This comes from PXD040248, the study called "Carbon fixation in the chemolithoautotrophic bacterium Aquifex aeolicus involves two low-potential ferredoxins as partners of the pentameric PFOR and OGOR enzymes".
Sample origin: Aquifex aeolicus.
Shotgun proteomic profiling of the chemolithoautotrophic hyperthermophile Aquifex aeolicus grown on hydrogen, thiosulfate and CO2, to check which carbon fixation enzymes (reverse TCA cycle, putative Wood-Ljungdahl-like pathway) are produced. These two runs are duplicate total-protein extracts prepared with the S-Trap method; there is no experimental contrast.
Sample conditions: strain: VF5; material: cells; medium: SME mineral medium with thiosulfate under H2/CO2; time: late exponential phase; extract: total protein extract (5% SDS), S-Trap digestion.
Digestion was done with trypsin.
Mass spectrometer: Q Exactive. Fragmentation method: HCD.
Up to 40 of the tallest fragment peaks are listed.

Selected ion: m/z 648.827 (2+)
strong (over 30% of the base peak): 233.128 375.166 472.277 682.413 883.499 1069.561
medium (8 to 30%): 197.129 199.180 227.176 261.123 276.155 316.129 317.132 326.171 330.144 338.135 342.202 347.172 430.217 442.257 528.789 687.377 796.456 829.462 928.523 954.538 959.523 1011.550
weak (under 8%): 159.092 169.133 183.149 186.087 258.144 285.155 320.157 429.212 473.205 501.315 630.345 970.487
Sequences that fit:
#1 [Gln->pyro-Glu]-QEPYNPIPVEK | near certain, 99%
Modifications: cyclisation to pyroglutamate on the N-terminus
Elemental formula: C60H89N13O19
Backbone bonds with an ion: 6 of 10
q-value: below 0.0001
Precursor neutral mass: 1295.639 Da
Ions assigned: 472.277 y4 | 682.413 y6 | 375.166 PYN internal | 796.456 y7 | 338.135 b3 | 528.789 y9++ | 276.155 y2 | 326.171 PVE internal | 959.523 y8 | 258.144 y2-H2O